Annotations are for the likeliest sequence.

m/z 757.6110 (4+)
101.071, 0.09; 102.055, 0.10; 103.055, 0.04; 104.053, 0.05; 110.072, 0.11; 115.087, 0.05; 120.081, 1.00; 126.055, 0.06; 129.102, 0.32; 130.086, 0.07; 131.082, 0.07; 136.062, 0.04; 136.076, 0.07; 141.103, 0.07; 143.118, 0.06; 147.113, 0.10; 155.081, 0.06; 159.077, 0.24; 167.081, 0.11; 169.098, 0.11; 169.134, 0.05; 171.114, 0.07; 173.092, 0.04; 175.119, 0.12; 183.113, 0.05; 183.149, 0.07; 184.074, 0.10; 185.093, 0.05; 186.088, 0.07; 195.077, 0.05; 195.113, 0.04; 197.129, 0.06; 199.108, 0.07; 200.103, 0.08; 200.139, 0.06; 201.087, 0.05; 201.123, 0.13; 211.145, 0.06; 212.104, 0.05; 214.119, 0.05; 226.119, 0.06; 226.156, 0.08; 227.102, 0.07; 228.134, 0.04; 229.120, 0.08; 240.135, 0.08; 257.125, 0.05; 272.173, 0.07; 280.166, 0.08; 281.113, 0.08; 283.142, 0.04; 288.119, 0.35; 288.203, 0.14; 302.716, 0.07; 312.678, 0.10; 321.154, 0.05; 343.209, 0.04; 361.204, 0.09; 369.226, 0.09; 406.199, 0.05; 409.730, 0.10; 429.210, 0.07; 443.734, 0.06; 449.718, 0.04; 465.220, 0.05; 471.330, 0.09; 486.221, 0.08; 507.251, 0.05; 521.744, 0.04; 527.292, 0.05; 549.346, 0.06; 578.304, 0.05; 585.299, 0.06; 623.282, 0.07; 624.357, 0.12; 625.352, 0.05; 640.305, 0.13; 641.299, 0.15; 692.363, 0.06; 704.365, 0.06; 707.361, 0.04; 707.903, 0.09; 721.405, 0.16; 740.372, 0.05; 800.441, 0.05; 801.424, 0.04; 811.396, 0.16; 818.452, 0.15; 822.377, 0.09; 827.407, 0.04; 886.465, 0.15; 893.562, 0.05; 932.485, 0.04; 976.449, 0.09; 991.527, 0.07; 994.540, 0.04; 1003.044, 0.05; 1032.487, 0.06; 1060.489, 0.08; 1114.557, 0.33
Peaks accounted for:
175.119 y1
343.209 y3
527.292 y5
624.357 y6
312.678 y6^2
721.405 y7
361.204 y7^2
818.452 y8
409.730 y8^2
932.485 y9
704.365 y14^2
1060.489 b10
800.441 y8-18
801.424 y8-17
886.465 y18-98^2
486.221 b9-18^2
521.744 b10-18^2
1032.487 a10
110.072 Imm-H
120.081 Imm-F
Ranking: {"HRDSASSFTAPS[Phospho]PPTAASFVNPPPPSPAR picked at isotope +1": "85%"}
Mods: phosphorylation on S12 | Formula: C130H197N38O44P | Calculated mass: 3025.4083 Da | Explained intensity: 29% | Precursor neutral mass: 3026.415 Da (M+1 peak) | Stretches of unproven order: H1-A10, P11-T15, A16-V20, P25-S26, P27-A28

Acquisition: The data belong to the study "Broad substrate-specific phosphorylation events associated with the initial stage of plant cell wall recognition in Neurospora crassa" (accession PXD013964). Source organism: Neurospora crassa. Experimental condition: strain: FGSC 2489; genotype: wild type; medium: Vogel's salts, pre-grown on 2% sucrose; treatment: glucomannodextrins; dose: 2 mM; time: 2 minute; extract: IMAC phosphopeptide enrichment. Protein digestion was performed with trypsin. The instrument in this experiment was Q Exactive.